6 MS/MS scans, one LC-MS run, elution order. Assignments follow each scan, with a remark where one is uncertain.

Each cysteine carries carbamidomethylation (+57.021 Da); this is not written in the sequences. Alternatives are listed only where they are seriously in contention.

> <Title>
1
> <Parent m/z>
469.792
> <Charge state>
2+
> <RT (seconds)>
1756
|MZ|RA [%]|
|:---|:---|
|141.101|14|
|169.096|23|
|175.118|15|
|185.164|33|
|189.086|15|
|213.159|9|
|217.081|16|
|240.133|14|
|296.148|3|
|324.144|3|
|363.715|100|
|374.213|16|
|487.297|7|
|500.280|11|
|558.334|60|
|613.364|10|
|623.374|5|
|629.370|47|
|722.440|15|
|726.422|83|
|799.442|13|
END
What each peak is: internal PA-CO at 141.101, internal PA at 169.096, y1 at 175.118, a2 at 185.164, b2 at 213.159, internal PAA at 240.133, y7²⁺ at 363.715, y3 at 374.213, y4 at 487.297, y5 at 558.334, y6 at 629.370, y7 at 726.422
Candidate: VLPAAIAQR (confidence 98%)
Share of listed intensity explained: 82%

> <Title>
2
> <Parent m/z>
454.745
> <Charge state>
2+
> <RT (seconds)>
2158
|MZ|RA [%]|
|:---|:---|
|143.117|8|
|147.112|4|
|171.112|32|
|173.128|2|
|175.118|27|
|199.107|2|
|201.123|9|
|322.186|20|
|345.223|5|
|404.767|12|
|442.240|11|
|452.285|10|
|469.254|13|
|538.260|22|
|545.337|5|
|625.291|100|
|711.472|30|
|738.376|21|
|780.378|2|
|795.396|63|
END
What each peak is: a2 at 143.117, b2 at 171.112, internal IS-CO at 173.128, y1 at 175.118, internal IS at 201.123, y2 at 322.186, y4 at 538.260, y5 at 625.291, y6 at 738.376, y7 at 795.396
Candidate: LGISSEFR (confidence 98%)
Share of listed intensity explained: 76%

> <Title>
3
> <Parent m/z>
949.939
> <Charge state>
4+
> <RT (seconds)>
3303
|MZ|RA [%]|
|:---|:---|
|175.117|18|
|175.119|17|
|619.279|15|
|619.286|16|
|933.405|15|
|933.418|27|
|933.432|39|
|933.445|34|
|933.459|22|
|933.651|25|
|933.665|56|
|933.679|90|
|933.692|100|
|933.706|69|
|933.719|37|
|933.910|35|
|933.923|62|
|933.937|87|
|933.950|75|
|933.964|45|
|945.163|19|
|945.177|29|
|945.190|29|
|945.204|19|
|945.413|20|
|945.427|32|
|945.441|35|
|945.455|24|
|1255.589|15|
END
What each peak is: -
Candidate: no reliable match

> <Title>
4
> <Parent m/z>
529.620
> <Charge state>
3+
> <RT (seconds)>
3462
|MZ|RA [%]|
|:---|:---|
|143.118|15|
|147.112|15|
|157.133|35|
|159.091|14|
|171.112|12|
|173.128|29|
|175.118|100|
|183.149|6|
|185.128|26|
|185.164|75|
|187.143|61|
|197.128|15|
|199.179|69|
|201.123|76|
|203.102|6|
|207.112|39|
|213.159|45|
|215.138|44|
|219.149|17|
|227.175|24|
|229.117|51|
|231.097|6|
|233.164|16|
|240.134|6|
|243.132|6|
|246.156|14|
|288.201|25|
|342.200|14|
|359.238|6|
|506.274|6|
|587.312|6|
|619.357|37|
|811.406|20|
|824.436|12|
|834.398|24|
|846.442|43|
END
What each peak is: -
Candidate: none found

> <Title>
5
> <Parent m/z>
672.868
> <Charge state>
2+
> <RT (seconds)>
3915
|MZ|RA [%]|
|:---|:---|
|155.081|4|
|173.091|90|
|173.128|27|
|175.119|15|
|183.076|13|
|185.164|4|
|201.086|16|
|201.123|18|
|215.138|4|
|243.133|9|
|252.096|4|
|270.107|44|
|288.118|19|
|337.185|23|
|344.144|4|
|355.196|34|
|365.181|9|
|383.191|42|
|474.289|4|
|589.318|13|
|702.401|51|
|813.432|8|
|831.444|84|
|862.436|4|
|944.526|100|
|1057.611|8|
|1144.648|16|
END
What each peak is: a2 at 173.091, internal SL-CO at 173.128, y1 at 175.119, b2-H2O at 183.076, b2 at 201.086, internal SL at 201.123, internal LE at 243.133, b3-H2O at 270.107, b3 at 288.118, b4-H2O at 383.191, y3 at 474.289, y4 at 589.318, y6-H2O at 813.432, y6 at 831.444, y7 at 944.526, y8 at 1057.611, y9 at 1144.648
Candidate: [Acetyl]-ASSLLLEDWLR (confidence 35%); or [Acetyl]-ASLSLLEDWLR (confidence 25%); or other (confidence 40%)
The peaks leave doubt about the order of one residue pair.

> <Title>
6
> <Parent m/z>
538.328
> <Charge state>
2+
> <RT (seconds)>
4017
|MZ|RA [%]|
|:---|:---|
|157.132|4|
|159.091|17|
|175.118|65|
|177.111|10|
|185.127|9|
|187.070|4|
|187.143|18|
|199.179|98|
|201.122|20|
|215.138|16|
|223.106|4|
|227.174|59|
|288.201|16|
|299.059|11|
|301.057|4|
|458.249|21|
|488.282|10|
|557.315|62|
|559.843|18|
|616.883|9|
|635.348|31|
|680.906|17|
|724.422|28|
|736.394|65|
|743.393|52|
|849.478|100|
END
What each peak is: internal LA-CO at 157.132, y1 at 175.118, internal LA at 185.127, internal LT-CO at 187.143, a2 at 199.179, internal LT at 215.138, b2 at 227.174, y4 at 488.282, y5 at 635.348, y6 at 736.394, y7 at 849.478
Candidate: LLLTFLAER (confidence 90%)
Share of listed intensity explained: 62%

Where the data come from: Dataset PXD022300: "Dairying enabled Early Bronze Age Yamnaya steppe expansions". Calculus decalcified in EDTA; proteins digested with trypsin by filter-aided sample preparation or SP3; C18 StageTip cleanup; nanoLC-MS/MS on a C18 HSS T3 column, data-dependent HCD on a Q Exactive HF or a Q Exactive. Experimental condition: organism: Homo sapiens; material: dental calculus (ancient). Digest: trypsin. What were the spectra measured on? Q Exactive HF.